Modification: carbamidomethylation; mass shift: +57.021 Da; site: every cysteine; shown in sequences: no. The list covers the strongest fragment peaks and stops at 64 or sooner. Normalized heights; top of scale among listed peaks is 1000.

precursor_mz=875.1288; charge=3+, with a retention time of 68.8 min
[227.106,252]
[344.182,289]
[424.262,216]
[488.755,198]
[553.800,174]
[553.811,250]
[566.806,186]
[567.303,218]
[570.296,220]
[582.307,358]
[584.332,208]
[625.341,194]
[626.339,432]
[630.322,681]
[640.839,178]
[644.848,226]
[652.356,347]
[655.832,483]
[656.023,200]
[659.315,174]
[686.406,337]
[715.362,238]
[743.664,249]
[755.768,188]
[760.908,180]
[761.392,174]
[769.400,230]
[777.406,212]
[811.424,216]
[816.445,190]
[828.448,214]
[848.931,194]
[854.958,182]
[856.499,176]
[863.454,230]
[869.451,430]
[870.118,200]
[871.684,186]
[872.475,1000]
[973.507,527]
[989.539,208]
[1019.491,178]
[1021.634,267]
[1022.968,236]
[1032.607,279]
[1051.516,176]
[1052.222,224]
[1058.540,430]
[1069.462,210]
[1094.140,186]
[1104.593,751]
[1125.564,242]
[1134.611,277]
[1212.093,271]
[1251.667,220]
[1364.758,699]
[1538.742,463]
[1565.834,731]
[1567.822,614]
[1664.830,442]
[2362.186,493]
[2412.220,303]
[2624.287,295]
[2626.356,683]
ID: NLTKEEILYFLNSWGEEVTLPK
Confidence: 0.90
Mods: none
Molecular formula: C122H187N27O37
Calculated mass: 2622.3581 Da
Mass error: +2.5 ppm
Bond coverage: 8 of 21
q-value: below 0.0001
Residues the ladder does not order: N1-E6, L8-Y9, N12-S13, G15-E16, E17-K22
Fragment matches:
[227.106,252] [none]
[344.182,289] [none]
[424.262,216] [none]
[488.755,198] [none]
[553.800,174] [none]
[553.811,250] [none]
[566.806,186] [none]
[567.303,218] [none]
[570.296,220] [none]
[582.307,358] [none]
[584.332,208] [none]
[625.341,194] [none]
[626.339,432] [b10(2+)]
[630.322,681] [y11(2+)]
[640.839,178] [none]
[644.848,226] [none]
[652.356,347] [none]
[655.832,483] [none]
[656.023,200] [none]
[659.315,174] [none]
[686.406,337] [y6]
[715.362,238] [b6]
[743.664,249] [none]
[755.768,188] [none]
[760.908,180] [none]
[761.392,174] [none]
[769.400,230] [none]
[777.406,212] [none]
[811.424,216] [b7-NH3]
[816.445,190] [none]
[828.448,214] [b7]
[848.931,194] [none]
[854.958,182] [none]
[856.499,176] [none]
[863.454,230] [none]
[869.451,430] [p-NH3(3+)]
[870.118,200] [none]
[871.684,186] [none]
[872.475,1000] [y8]
[973.507,527] [none]
[989.539,208] [none]
[1019.491,178] [none]
[1021.634,267] [none]
[1022.968,236] [none]
[1032.607,279] [none]
[1051.516,176] [none]
[1052.222,224] [none]
[1058.540,430] [y9]
[1069.462,210] [none]
[1094.140,186] [none]
[1104.593,751] [b9]
[1125.564,242] [b19-NH3(2+)]
[1134.611,277] [none]
[1212.093,271] [none]
[1251.667,220] [b10]
[1364.758,699] [b11]
[1538.742,463] [none]
[1565.834,731] [b13]
[1567.822,614] [none]
[1664.830,442] [y14-H2O]
[2362.186,493] [b20-H2O]
[2412.220,303] [none]
[2624.287,295] [none]
[2626.356,683] [none]

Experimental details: The sample comes from Chryseobacterium nematophagum. Sample details: material: culture supernatant (secreted proteins); time: overnight culture; extract: TCA precipitation. Digestion was done with trypsin. Mass spectrometer used: timsTOF HT.